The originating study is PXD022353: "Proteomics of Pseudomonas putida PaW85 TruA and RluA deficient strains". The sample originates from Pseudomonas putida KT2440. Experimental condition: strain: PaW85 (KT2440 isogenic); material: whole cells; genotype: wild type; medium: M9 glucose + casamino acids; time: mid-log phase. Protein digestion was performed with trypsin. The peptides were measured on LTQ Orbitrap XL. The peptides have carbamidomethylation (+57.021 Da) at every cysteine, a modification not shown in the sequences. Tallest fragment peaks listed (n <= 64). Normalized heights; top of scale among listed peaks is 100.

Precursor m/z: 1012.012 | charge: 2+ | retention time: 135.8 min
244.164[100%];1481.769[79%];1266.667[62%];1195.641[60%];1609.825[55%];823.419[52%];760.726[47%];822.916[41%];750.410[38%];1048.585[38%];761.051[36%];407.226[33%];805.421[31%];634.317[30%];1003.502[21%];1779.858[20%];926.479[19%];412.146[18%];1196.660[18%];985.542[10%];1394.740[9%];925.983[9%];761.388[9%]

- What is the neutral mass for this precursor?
  (m/z − 1.00728) × 2 = 2022.009 Da.

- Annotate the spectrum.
  244.164 y2
407.226 y3
750.410 y6
1048.585 y9
1195.641 y10
1266.667 y11
1394.740 y12
1481.769 y13
1609.825 y15
805.421 y15^2
925.983 y17^2
1779.858 b17
1003.502 precursor-NH3^2
926.479 y17^2 M+1

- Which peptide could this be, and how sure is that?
  GDLQGASQAFAQVSQKYPK
Chance of being right: 0.99

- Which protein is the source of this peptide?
  Cell division coordinator CpoB (cpoB, P0A130), residues 199 to 217.